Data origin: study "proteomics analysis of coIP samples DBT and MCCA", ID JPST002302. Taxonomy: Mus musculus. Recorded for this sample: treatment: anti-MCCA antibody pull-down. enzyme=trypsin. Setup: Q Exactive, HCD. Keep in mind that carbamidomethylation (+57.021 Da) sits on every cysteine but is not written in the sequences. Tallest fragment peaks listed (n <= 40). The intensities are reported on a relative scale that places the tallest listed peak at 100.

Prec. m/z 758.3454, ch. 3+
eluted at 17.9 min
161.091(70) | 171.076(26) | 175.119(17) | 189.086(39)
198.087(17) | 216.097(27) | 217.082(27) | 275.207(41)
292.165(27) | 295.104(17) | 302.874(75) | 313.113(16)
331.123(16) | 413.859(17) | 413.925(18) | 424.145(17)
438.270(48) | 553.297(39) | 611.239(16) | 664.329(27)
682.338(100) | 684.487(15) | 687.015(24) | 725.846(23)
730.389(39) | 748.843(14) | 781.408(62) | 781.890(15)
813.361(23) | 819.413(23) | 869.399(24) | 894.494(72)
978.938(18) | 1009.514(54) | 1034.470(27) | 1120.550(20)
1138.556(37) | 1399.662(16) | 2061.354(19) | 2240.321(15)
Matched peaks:
m/z 275.207: y(2)
m/z 438.270: y(3)
m/z 553.297: y(4)
m/z 682.338: y(5)
m/z 781.408: y(6)
m/z 894.494: y(7)
m/z 1009.514: y(8)
m/z 1138.556: y(9)
m/z 978.938: y(16)^2
m/z 189.086: b(2)
m/z 664.329: y(5)-H2O
m/z 1120.550: y(9)-H2O
m/z 869.399: y(14)-H2O^2
m/z 171.076: b(2)-H2O
m/z 161.091: a(2)
m/z 198.087: int. SQ-H2O
m/z 216.097: int. SQ
m/z 217.082: int. SE
m/z 292.165: int. YK
m/z 313.113: int. NSE-H2O
m/z 331.123: int. NSE
Sequences that fit:
* TSQNSELNNM[Oxidation]Q[Deamidated]DLVEDYKK (0.55)
* TSQN[Deamidated]SELNNM[Oxidation]QDLVEDYKK (0.15)
* TSQNSELN[Deamidated]NM[Oxidation]QDLVEDYKK (0.10)
* TSQNSELNN[Deamidated]M[Oxidation]QDLVEDYKK (0.10)
Species: Homo sapiens
Measured neutral mass: 2272.014 Da